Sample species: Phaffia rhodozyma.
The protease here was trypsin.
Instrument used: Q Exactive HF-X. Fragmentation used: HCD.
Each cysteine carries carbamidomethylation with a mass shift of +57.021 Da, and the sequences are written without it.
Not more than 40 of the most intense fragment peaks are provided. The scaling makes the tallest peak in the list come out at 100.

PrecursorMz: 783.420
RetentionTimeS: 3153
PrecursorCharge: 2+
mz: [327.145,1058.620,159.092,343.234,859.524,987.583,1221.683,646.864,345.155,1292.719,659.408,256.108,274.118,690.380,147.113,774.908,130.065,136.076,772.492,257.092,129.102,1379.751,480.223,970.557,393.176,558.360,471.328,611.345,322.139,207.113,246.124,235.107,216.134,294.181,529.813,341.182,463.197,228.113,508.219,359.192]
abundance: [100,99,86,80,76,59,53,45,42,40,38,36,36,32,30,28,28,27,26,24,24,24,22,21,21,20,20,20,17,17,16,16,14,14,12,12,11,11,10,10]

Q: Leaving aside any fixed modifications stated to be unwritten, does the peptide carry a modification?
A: No modifications to list.

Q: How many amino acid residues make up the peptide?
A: Residue count: 14.

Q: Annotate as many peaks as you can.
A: 147.11 (y1 +K), 343.23 (y3 +PV), 471.33 (y4 +K), 558.36 (y5 +S), 659.41 (y6 +T), 772.49 (y7 +L), 859.52 (y8 +S), 987.58 (y9 +Q), 1058.62 (y10 +A), 529.81 (y10 2+), 1221.68 (y11 +Y), 611.35 (y11 2+), 1292.72 (y12 +A), 646.86 (y12 2+), 1379.75 (y13 +S), 690.38 (y13 2+), 274.12 (b2 +WS), 345.16 (b3 +A), 508.22 (b4 +Y), 129.10 (y1-H2O), 970.56 (y9-NH3), 256.11 (b2-H2O), 327.15 (b3-H2O), 246.12 (a2), 480.22 (a4), 774.91 (precursor-NH3 2+), 207.11 (AY-CO internal), 216.13 (SK internal), 235.11 (AY internal), 322.14 (SAY internal), 393.18 (SAYA internal), 136.08 (imm(Y)), 159.09 (imm(W))

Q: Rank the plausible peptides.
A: WSAYAQSLTSKPVK
Probability: 99%
Runners-up: none found

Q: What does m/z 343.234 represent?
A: m/z 343.234 corresponds to y3, i.e. the last 3 residues (PVK), charge 1+.

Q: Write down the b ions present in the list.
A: b2, b3 and b4.

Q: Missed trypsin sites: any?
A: No.